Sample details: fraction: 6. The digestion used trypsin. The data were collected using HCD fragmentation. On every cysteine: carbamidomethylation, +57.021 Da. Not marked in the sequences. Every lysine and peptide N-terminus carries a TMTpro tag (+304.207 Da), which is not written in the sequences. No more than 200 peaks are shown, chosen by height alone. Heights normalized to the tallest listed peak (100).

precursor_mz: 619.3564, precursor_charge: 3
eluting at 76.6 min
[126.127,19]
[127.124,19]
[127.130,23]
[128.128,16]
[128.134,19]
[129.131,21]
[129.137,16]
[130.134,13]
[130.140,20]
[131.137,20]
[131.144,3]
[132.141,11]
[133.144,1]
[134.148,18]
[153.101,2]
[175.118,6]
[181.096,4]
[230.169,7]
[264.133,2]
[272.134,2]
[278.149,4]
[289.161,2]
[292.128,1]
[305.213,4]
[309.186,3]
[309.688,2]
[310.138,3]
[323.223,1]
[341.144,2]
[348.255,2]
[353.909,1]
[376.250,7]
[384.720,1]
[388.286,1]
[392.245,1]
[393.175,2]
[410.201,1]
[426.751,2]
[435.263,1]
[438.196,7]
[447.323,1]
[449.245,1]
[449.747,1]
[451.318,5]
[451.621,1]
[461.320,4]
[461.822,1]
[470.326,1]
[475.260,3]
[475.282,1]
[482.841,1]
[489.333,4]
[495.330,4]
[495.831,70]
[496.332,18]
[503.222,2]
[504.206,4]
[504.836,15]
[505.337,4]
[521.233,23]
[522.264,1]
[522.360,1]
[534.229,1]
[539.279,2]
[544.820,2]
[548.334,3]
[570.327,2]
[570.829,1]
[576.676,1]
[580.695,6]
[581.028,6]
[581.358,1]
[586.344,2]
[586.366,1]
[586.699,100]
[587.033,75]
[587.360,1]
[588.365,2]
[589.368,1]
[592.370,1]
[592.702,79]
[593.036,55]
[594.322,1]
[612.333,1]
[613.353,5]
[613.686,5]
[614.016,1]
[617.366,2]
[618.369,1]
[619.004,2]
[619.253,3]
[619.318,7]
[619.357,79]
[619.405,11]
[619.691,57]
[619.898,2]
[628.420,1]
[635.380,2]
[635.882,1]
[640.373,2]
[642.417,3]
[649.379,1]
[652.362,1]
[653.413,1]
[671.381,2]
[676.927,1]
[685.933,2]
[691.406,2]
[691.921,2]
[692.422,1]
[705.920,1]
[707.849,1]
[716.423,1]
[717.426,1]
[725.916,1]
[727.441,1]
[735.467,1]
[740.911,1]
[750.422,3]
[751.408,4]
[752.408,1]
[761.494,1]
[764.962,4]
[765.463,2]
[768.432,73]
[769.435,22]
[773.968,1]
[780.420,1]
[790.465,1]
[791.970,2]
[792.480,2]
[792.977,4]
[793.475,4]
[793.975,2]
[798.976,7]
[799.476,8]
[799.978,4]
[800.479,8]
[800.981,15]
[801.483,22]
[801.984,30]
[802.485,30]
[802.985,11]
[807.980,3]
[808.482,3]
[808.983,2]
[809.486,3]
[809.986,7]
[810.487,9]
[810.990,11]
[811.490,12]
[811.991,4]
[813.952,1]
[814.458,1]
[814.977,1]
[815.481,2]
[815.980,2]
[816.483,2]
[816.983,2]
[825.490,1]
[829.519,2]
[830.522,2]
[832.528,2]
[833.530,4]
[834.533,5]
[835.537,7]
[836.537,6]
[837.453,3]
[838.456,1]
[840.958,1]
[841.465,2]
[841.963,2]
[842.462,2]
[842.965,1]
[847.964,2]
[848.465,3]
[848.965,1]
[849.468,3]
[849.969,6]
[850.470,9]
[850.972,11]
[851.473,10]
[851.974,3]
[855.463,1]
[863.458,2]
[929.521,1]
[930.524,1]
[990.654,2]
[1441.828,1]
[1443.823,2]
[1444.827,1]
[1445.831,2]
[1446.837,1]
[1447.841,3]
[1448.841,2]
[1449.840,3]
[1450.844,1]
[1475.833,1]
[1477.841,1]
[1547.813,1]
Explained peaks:
mz,ion
586.699,prec-H3PO4³⁺
619.357,prec³⁺
587.033,prec-H3PO4³⁺ iso1
768.432,y7
495.831,b4-H3PO4²⁺
619.691,prec³⁺ iso1
127.130,reporter
769.435,y7 iso1
129.131,reporter
130.140,reporter
131.137,reporter
128.134,reporter
127.124,reporter
126.127,reporter
134.148,reporter
496.332,b4-H3PO4²⁺ iso1
129.137,reporter
128.128,reporter
130.134,reporter
132.141,reporter
376.250,b1
175.118,y1
613.353,prec-H2O³⁺
613.686,prec-H2O³⁺ iso1
305.213,intact tag
461.320,b3²⁺
489.333,b2
751.408,y7-NH3
793.475,b10-H3PO4²⁺ iso2
792.977,b10-H3PO4²⁺ iso1
642.417,b7-H3PO4²⁺
750.422,y7-H2O
131.144,reporter
837.453,y8-H3PO4
475.260,y4
691.921,y10-H3PO4²⁺
671.381,y6
792.480,b10-H3PO4²⁺
635.380,y9-H3PO4²⁺
348.255,a1
793.975,b10-H3PO4²⁺ iso3
685.933,b8-H3PO4²⁺
990.654,b4-H3PO4
272.134,y2-NH3
544.820,b4²⁺
289.161,y2
691.406,b7²⁺
735.467,b9-H3PO4²⁺
461.822,b3²⁺ iso1
692.422,y10-H3PO4²⁺ iso1
133.144,reporter
725.916,b8-H2O²⁺
614.016,prec-H2O³⁺ iso2
384.720,y7²⁺
740.911,y10²⁺
594.322,PPVSVN internal
752.408,y7-NH3 iso1
635.882,y9-H3PO4²⁺ iso1
838.456,y8-H3PO4 iso1
Putative peptide: AIKS[Phospho]PPVSVNR (0.99)
Modified residues: phosphorylation on S4
Elemental formula: C67[13C]14H141N18[15N]4O24P
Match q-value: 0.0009
Measured neutral mass: 1855.047 Da
Specificity: one end was not made by the enzyme
Residues the ladder does not order: P6-V7, S8-V9